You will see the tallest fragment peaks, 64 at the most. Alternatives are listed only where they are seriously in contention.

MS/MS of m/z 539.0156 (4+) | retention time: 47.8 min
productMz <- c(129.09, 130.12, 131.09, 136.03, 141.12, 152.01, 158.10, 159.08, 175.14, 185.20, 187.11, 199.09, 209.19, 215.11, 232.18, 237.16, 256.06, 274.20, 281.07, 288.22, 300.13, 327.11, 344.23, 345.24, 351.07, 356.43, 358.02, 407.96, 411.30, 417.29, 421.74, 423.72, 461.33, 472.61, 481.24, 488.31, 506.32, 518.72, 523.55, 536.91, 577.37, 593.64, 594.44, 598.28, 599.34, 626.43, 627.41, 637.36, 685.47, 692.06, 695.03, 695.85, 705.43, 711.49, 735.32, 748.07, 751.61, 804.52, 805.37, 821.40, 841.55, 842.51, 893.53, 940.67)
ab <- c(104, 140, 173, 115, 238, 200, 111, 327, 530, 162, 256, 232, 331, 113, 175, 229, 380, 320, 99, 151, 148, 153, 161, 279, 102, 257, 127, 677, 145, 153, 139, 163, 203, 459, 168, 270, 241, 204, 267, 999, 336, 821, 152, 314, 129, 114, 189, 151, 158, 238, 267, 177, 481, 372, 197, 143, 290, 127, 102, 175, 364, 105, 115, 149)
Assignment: ASAHGGPENM(+15.99)IEELRAEVAR, confident, 99%
Calculated monoisotopic mass: 2152.0331 Da
Mass error: +0.1 ppm
Share of listed intensity explained: 35%
Backbone bonds with an ion: 9 of 19
From protein: Acetyl-coenzyme A synthetase (acsA, A0R5G1)
Residues: 863-882
Organism: Mycolicibacterium smegmatis
Order not shown by the fragments: A1-S2, A3-G5, P7-N9, I11-E12, L14-E17, V18-A19
Interpreted peaks: a2 = 131.09; b2-H2O = 141.12; y1-NH3 = 158.10; b2 = 159.08; y1 = 175.14; y3 = 345.24; y7²⁺ = 407.96; b9²⁺ = 411.30; y8²⁺ = 472.61; b6 = 481.24; y9²⁺ or b15³⁺ = 536.91; y15³⁺ = 577.37; y10²⁺ = 593.64; b9 = 821.40

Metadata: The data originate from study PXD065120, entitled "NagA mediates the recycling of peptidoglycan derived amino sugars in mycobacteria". The sample was taken from Mycolicibacterium smegmatis. Recorded for this sample: material: whole cells; medium: Middlebrook 7H9; time: mid-exponential phase (OD600 0.8); genotype: wild type. Digest: trypsin. The mass spectrometer used for acquisition was Orbitrap Fusion. Fragment m/z values are accurate only to about 0.5.